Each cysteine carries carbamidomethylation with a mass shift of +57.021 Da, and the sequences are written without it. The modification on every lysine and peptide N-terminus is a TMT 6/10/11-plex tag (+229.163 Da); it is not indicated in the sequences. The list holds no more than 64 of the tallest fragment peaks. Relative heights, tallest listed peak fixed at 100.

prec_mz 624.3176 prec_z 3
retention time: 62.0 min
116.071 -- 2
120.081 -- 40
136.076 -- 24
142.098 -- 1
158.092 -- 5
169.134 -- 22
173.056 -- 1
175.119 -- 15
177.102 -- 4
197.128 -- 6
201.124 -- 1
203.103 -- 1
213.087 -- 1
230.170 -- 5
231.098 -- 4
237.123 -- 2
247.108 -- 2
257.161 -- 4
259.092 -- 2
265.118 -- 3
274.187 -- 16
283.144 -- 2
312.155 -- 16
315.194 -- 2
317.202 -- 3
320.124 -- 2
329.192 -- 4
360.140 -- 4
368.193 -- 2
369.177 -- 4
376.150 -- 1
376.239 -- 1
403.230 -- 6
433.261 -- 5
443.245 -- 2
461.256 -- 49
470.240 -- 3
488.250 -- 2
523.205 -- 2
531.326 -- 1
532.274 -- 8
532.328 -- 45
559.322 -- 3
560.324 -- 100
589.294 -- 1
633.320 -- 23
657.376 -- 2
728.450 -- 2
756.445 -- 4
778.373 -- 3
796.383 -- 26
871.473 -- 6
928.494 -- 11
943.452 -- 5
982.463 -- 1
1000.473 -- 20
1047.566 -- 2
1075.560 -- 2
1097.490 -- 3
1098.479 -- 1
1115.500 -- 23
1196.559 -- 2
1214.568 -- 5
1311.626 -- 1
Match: SSGVPVDGFYTEEVR
Posterior probability: 99%
Mods: only the fixed ones | Molecular formula: C80[13C]4H128N19[15N]O28 | Mass error: -0.1 ppm | Backbone bonds with an ion: 13 of 14
Peak assignments: 560.324 is b4, 461.256 is b3, 532.328 is a4, 120.081 is immonium F, 796.383 is y6, 136.076 is immonium Y, 1115.500 is y9, 633.320 is y5, 169.134 is VP-CO internal, 1000.473 is y8, 312.155 is PVD internal, 274.187 is y2, 175.119 is y1, 928.494 is b8, 532.274 is y4, 871.473 is b7, 403.230 is y3, 197.128 is VP internal, 230.170 is cleaved tag, 1214.568 is y10, 943.452 is y7, 433.261 is a3, 158.092 is y1-NH3, 369.177 is PVDG internal, 231.098 is TE internal, 756.445 is b6, 257.161 is y2-NH3, 360.140 is TEE internal, 317.202 is b1, 1097.490 is y9-H2O, 265.118 is YT internal, 778.373 is y6-H2O, 320.124 is DGF internal, 657.376 is b5, 259.092 is EE internal, 728.450 is a6, 237.123 is YT-CO internal, 443.245 is b3-H2O, 247.108 is YT-H2O internal, 1075.560 is b9, 523.205 is YTEE internal, 1196.559 is y10-H2O, 1047.566 is a9, 173.056 is DG internal, 376.239 is a2, 203.103 is TE-CO internal, 1311.626 is y11, 982.463 is y8-H2O, 1098.479 is y9-NH3, 213.087 is TE-H2O internal

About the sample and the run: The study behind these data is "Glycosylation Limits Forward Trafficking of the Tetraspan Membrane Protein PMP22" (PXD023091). Sample species: Homo sapiens. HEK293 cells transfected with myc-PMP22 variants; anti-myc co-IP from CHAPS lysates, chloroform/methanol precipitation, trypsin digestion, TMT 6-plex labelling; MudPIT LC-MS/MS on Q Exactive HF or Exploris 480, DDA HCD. Sample conditions: strain: HEK293; material: cell lysate; treatment: anti-myc co-immunoprecipitation (PMP22 bait); extract: anti-myc immunoprecipitate; method: TMT 6-plex, MudPIT LC-MS/MS. Enzyme used for proteolysis: trypsin. Peptide fragmentation: HCD.